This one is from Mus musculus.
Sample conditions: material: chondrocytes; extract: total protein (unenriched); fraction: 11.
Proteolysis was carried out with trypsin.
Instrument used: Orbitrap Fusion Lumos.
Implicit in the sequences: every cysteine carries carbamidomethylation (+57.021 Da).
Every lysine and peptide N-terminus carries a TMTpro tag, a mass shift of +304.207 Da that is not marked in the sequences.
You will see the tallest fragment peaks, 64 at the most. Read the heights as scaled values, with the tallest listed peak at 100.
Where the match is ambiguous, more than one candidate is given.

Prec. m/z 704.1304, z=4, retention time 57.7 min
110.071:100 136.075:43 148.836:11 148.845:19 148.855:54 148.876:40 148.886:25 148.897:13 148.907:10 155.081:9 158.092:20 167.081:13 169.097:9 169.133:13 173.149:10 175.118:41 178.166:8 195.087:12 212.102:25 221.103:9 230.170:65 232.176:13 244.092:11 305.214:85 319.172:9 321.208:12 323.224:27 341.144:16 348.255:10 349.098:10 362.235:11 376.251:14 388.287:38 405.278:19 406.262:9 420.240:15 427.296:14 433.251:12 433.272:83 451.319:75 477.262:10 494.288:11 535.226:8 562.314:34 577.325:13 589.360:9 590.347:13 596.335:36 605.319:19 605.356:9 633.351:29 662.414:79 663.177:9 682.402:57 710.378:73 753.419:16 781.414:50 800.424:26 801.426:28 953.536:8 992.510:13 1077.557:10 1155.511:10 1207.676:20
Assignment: QYNAPNEHGMCIKPNK [good]
Mods: only the fixed ones
Calculated monoisotopic mass: 2812.4934 Da
Precursor error: -0.3 ppm
Stretches of unproven order: P5-N6, E7-K13, P14-N15
Peak labels:
mz,ion
110.071,imm(H)
136.075,imm(Y)
305.214,intact tag
341.144,int PNE
349.098,int GMC
405.278,a1
433.272,b1
451.319,y1
535.226,int PNEHG
596.335,b2
662.414,y3
710.378,b3
753.419,a4
781.414,b4
992.510,b6